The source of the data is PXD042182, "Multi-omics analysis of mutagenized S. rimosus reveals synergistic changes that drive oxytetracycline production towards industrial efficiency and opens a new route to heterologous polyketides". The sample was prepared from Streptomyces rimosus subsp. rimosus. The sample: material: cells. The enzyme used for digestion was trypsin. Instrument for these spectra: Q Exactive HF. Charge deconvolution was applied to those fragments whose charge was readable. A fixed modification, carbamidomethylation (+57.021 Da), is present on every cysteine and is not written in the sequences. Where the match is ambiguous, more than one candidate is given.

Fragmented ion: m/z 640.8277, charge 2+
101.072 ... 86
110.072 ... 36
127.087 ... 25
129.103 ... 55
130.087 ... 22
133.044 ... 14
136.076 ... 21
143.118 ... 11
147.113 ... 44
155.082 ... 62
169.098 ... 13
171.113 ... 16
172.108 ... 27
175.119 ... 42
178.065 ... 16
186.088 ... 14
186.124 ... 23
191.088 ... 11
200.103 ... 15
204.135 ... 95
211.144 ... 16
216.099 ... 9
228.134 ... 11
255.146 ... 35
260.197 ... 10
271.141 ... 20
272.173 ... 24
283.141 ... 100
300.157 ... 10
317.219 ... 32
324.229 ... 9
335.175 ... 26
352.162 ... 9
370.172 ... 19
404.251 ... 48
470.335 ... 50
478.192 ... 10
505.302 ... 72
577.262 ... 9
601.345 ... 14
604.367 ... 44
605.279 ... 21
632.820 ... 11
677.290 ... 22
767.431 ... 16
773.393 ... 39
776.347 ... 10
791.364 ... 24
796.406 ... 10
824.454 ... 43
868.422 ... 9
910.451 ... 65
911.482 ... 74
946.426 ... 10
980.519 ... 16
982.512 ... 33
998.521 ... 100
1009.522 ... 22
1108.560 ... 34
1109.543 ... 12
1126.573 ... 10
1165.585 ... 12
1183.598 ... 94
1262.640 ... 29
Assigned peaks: 147.113: y1 +K, 204.135: y2 +G, 317.219: y3 +L, 404.251: y4 +S, 505.302: y5 +T, 604.367: y6 +V, 767.431: y7 +Y, 824.454: y8 +G, 911.482: y9 +S, 998.521: y10 +S, 1126.573: y11 +Q, 1183.598: y12 +G, 155.082: b2 +PG, 283.141: b3 +Q, 370.172: b4 +S, 677.290: b7 +SGY, 129.103: y1-H2O, 130.087: y1-NH3, 186.124: y2-H2O, 1108.560: y11-H2O, 1109.543: y11-NH3, 1165.585: y12-H2O, 352.162: b4-H2O, 946.426: b10-H2O, 127.087: a2, 255.146: a3, 143.118: internal LG-CO, 171.113: internal LG, 186.088: internal GQ, 216.099: internal QS, 101.072: imm(Q), 136.076: imm(Y)
Interpretation: PGQSSGYVTSLGK
P(correct): 0.99
Could also be: nothing close
Modified residues: none; Chemical formula: C55H89N15O20; Calculated mass: 1279.6408 Da; Bonds covered: 12 of 12; Protein: NlpC/P60 domain-containing protein (SRIMR7_26005, A0ABY3Z630); Organism: Streptomyces rimosus; Order not fixed by the main ion series: none